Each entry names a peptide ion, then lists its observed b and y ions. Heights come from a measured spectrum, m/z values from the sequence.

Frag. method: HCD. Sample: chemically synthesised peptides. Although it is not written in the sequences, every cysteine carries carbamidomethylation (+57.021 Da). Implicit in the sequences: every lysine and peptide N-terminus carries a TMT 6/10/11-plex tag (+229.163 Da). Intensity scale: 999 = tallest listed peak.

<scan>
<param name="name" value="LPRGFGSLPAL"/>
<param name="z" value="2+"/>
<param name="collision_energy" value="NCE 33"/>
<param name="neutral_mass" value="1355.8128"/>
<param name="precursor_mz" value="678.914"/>
<peak_mz>1225.725 1057.636 1014.573 944.552 857.519 800.498 613.366 596.408 577.848 529.321 472.779 429.263 413.276 400.753 343.254 300.192 203.139 132.102</peak_mz>
<int>20 380 220 50 10 10 639 30 400 460 140 20 40 20 310 999 70 20</int>
<ion>"b10" "b8" "y10" "b7" "b6" "b5" "b10²⁺" "b3" "b9²⁺" "b8²⁺" "b7²⁺" "b6²⁺" "y4" "b5²⁺" "b1" "y3" "y2" "y1"</ion>
</scan>

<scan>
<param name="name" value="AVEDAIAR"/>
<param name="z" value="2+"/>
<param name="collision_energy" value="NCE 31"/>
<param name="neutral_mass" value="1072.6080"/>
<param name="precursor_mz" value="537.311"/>
<peak_mz>899.504 828.466 773.415 715.382 674.347 644.345 545.304 529.318 430.277 400.276 359.240 301.207 246.156 175.119</peak_mz>
<int>340 400 180 460 110 999 130 140 979 100 20 170 20 440</int>
<ion>"b7" "b6" "y7" "b5" "y6" "b4" "y5" "b3" "y4" "b2" "y3" "b1" "y2" "y1"</ion>
</scan>

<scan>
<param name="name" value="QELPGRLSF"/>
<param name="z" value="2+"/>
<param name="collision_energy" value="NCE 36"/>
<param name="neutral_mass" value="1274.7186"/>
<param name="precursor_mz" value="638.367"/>
<peak_mz>918.504 789.462 754.430 676.378 600.355 579.325 555.827 522.303 512.311 487.271 455.769 358.229 253.118 166.086</peak_mz>
<int>360 390 130 470 999 40 230 20 50 639 420 260 160 120</int>
<ion>"y8" "y7" "b5" "y6" "b3" "y5" "b8²⁺" "y4" "b7²⁺" "b2" "b6²⁺" "b1" "y2" "y1"</ion>
</scan>